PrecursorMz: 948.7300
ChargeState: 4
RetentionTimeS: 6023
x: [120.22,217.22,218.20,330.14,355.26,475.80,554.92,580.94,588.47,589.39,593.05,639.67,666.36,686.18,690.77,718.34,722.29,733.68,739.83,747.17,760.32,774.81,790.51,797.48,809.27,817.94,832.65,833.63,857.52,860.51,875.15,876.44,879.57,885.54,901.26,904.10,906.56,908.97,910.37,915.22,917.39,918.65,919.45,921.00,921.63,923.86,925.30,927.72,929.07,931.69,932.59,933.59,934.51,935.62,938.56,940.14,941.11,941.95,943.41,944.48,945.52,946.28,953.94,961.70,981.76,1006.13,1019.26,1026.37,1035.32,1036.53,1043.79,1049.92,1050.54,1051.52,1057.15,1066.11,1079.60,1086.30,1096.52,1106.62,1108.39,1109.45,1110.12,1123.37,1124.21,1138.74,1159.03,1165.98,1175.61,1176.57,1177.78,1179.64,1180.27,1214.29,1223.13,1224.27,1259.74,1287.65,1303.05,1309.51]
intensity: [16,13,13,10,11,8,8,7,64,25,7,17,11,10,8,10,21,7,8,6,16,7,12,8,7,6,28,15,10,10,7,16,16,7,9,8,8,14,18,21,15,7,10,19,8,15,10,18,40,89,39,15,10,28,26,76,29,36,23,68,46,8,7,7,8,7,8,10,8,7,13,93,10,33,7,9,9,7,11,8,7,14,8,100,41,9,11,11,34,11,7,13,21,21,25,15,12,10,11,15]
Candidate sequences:
1. AGATADRNGFFYVLDRTNGAFLSATPFVSNINWAK, 0.90
Molecular formula: C173H255N47O50; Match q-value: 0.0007; Neutral mass: 3790.891 Da; Stretches of unproven order: A1-F10, Y12-V13, L14-A20, A24-T25, P26-F27, S29-W33, A34-K35
Annotation: imm(F) (120.22); y2 (218.20); b11²⁺ (554.92); y10²⁺ (588.47); b13²⁺ (686.18); y14²⁺ (774.81); b9-NH3 (797.48); y7 (832.65); y7+i (833.63); y8 (931.69); y8+i (932.59); parent-H2O⁴⁺ (944.48); b10 (961.70); b20²⁺ (1049.92); b21²⁺ (1123.37); y10 (1175.61); y10+i (1176.57); b22²⁺ (1179.64); b23-H2O²⁺ (1214.29); b23²⁺ (1223.13); y11-NH3 (1259.74); b25²⁺ (1309.51)

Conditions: This one is from Methylorubrum extorquens PA1. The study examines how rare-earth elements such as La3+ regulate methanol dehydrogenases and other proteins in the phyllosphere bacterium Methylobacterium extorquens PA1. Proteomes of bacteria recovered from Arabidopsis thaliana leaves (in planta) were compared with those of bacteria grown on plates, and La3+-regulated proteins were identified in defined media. Recorded for this sample: strain: PA1; material: bacterial cells; setting: in planta (Arabidopsis thaliana phyllosphere). Proteolysis was carried out with trypsin. The instrument was Orbitrap Fusion, and the fragmentation method was HCD. Fragment masses are of low resolution, good to about 0.5 m/z.